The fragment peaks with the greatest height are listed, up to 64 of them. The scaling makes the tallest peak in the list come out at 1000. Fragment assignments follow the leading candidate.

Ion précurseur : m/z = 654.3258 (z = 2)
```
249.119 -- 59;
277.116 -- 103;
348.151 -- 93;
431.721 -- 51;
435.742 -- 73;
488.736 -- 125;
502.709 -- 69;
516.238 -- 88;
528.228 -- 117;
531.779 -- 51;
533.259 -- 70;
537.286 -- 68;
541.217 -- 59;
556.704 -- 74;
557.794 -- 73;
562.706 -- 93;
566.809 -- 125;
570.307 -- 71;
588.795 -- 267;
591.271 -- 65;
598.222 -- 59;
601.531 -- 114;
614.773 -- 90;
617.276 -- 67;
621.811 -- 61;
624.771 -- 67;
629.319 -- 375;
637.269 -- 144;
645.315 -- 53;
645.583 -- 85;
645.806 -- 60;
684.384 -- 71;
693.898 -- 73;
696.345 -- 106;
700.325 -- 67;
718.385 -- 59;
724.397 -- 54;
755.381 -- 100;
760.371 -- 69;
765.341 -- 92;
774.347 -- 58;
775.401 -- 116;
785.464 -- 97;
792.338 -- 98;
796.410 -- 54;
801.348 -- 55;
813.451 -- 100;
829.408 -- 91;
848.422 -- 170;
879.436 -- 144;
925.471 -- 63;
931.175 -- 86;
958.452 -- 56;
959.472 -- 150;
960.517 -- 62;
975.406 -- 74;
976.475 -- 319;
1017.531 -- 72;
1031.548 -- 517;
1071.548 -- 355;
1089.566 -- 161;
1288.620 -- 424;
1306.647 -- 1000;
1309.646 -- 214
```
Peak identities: [(249.119, "a2"), (277.116, "b2"), (348.151, "b3"), (488.736, "b10^2"), (533.259, "y6"), (645.315, "precursor-H2O^2"), (645.806, "precursor-NH3^2"), (718.385, "b6"), (775.401, "b7"), (829.408, "y9-H2O"), (958.452, "b10-H2O"), (960.517, "y10"), (976.475, "b10"), (1031.548, "y11"), (1071.548, "b11-H2O"), (1089.566, "b11")]
Best candidate: FEALKEGGGSLAE (confidence 99%)
Elemental formula: C57H90N14O21
Calculated monoisotopic mass: 1306.6405 Da
Share of listed intensity explained: 28%
Backbone bonds with an ion: 6 of 12
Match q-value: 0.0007
Order not fixed by the main ion series: F1-E2, L4-E6, G8-S10, A12-E13

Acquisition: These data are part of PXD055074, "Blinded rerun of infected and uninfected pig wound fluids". Sampled organism(s): Sus scrofa domesticus. Conditions of this sample: material: wound fluid from dressing; time: 24 hours post infection (day 1); extract: endogenous peptides (30 kDa filtrate). Proteolytic enzyme: trypsin. Which instrument? timsTOF HT.